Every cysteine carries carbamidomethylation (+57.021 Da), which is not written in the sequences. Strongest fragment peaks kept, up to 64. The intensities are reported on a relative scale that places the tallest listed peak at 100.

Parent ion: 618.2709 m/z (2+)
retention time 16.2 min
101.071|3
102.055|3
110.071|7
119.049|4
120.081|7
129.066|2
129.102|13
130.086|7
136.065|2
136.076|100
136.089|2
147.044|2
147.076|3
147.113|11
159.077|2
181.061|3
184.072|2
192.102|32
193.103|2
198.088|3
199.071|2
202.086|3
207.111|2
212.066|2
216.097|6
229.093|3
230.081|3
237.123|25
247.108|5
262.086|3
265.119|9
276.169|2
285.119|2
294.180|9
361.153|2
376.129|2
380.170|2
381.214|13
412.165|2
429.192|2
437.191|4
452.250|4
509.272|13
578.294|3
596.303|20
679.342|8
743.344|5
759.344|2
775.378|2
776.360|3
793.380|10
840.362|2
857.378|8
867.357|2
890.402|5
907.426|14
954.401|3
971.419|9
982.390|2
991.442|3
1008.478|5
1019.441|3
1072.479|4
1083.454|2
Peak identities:
147.113 → y1 +K
294.180 → y2 +F
381.214 → y3 +S
452.250 → y4 +A
509.272 → y5 +G
596.303 → y6 +S
743.344 → y7 +M[Oxidation]
857.378 → y8 +N
429.192 → y8++
971.419 → y9 +N
1072.479 → y10 +T
265.119 → b2 +YT
129.102 → y1-H2O
130.086 → y1-NH3
276.169 → y2-H2O
578.294 → y6-H2O
679.342 → y7-CH4SO
793.380 → y8-CH4SO
840.362 → y8-NH3
907.426 → y9-CH4SO
954.401 → y9-NH3
1008.478 → y10-CH4SO
247.108 → b2-H2O
361.153 → b3-H2O
237.123 → a2
101.071 → int GA-CO
129.066 → int GA
159.077 → int AS
198.088 → int TN-H2O
216.097 → int TN
229.093 → int NN
262.086 → int NM[Oxidation]
376.129 → int NNM[Oxidation]
120.081 → immonium F
136.076 → immonium Y
What it could be:
1. YTNNM[Oxidation]SGASFK: very high
Chemical formula: C52H78N14O19S
Calculated mass: 1234.5288 Da
Error: -1.3 ppm
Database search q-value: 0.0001
Residues whose order the peaks leave open: none

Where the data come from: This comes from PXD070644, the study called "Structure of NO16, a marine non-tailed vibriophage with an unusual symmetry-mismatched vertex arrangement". Species in the dataset: Vibrio anguillarum and Elsinorevirus NO16. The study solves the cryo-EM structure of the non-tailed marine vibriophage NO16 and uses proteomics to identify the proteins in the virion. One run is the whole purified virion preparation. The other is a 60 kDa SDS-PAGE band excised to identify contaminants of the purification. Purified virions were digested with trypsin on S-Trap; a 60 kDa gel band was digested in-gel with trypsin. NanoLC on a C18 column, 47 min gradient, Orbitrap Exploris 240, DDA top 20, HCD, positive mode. The sample: material: SDS-PAGE gel band (60 kDa) of purified phage preparation; extract: in-gel trypsin digestion. The sample was digested using trypsin. Instrument = Orbitrap Exploris 240; fragmentation = HCD.